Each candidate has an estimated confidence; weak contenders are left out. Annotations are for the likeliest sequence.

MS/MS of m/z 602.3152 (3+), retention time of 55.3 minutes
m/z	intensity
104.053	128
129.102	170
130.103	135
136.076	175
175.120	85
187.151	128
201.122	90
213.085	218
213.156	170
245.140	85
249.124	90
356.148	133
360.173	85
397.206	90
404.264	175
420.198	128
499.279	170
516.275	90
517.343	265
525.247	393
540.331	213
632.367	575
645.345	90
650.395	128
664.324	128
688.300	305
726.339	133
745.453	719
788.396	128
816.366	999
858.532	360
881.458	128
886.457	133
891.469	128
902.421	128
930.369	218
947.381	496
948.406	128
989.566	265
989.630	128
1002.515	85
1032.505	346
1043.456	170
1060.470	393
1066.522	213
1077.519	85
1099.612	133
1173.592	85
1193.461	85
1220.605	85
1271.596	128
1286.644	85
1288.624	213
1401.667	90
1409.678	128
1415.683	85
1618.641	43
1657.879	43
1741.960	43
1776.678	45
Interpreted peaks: 175.120 -> y1 +R, 404.264 -> y3 +KT, 517.343 -> y4 +I, 632.367 -> y5 +D, 745.453 -> y6 +L, 858.532 -> y7 +L, 989.566 -> y8 +M, 525.247 -> b4, 688.300 -> b5 +Y, 816.366 -> b6 +Q, 947.381 -> b7 +M, 1060.470 -> b8 +L, 1173.592 -> b9 +L, 1288.624 -> b10 +D, 1401.667 -> b11 +I, 1099.612 -> y9-H2O, 930.369 -> b7-NH3, 1043.456 -> b8-NH3, 1271.596 -> b10-NH3, 104.053 -> imm(M), 136.076 -> imm(Y)
Potential peptides: {"(pyro)-QRQEYQMLLDIKTR": "near certain, 99%"}
Elemental formula: C78H129N23O24S
Error: -3.5 ppm
Intensity explained: 57%
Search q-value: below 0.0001
Measured neutral mass: 1803.924 Da

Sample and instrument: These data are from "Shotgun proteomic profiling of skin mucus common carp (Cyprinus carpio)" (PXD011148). Organism of origin: Cyprinus carpio. Conditions of this sample: material: skin mucus; treatment: Ichthyophthirius multifiliis exposure by cohabitation; time: 9 days post-exposure; group: exposed 9 days. Digested with trypsin. Which instrument? TripleTOF 5600.